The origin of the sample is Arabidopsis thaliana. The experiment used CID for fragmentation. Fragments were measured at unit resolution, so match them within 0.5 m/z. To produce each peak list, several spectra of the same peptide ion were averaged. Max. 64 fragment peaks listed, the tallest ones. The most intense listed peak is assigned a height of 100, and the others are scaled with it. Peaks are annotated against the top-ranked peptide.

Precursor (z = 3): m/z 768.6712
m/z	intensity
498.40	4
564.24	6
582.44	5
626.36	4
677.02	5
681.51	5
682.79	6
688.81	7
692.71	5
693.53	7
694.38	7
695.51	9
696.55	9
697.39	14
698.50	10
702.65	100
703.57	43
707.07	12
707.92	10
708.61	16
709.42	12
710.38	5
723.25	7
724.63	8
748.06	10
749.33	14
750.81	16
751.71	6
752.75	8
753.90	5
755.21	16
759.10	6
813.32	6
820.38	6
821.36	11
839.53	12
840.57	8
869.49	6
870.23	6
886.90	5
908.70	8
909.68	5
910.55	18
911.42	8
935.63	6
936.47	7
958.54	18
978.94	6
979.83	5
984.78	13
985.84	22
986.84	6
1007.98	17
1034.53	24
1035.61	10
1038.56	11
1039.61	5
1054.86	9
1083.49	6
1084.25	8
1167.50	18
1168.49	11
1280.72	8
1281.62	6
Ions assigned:
702.65,b7
958.54,b17(2+)
1007.98,b18(2+) +V
910.55,y8-17
695.51,y12-98(2+)
755.21,b14-98(2+)
703.57,b7 13C
Best hit: [+28.0313]-AVDAGM[+15.9949]LDYDS[+79.9663]DDNPIVVDK[+28.0313] (confidence 0.50); or [+28.0313]-AVDAGM[+15.9949]LDY[+79.9663]DSDDNPIVVDK[+28.0313] (confidence 0.10); or anything else (confidence 0.40)